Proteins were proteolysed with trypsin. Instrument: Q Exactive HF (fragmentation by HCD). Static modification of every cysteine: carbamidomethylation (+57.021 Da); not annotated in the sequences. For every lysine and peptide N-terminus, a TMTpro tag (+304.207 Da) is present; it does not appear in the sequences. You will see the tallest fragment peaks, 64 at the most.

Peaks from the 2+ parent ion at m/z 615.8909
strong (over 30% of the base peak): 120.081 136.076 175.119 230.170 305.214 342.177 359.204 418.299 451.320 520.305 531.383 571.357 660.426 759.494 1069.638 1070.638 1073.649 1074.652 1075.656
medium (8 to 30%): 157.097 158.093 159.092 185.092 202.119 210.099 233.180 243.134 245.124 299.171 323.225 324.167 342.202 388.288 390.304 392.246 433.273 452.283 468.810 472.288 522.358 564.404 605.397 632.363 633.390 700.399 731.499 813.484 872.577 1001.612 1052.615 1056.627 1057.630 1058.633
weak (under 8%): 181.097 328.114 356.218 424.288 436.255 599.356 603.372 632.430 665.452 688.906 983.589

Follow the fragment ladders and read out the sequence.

The neutral mass is 1229.767 Da for the 2+ precursor at m/z 615.8909.

We read the y series from the C-terminus, starting from water plus a proton (19.018):
y1 175.119: +156.101 = R
y3 359.204: +184.085 = a gap that fits P + S (order open)
y4 472.288: +113.084 = L/I
y5 571.357: +99.069 = V
y6 700.399: +129.042 = E
y7 813.484: +113.085 = L/I
Remainder from the last y ion to MH+: 417.29 = L/I with the terminal +304.21

b fragments, read from the N-terminus, starting with one proton (1.007):
b1 418.299: +417.292 = L/I with the terminal +304.21
b2 531.383: +113.084 = L/I
b3 660.426: +129.043 = E
b4 759.494: +99.068 = V
b5 872.577: +113.083 = L/I
Gap between the last b ion and the whole peptide (MH+, less water): 340.19 = an unresolved gap

Reading, N- to C-terminus: LLEVL<184.085>R (unresolved stretches are given as masses). I and L are not distinguished.

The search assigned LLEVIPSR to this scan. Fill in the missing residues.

184.085 = PS (calculated 184.085)
Whole peptide: calculated 1229.767 Da, measured 1229.767.

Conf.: confident, 99%
Identified fragments:
158.093 y1-NH3+
175.119 y1+
245.124 y2-NH3+
305.214 intact tag
342.177 y3-NH3+
342.202 int(LEV)
359.204 y3+
390.304 a1+
418.299 b1+
472.288 y4+
531.383 b2+
571.357 y5+
632.430 a3+
660.426 b3+
700.399 y6+
731.499 a4+
759.494 b4+
813.484 y7+
872.577 b5+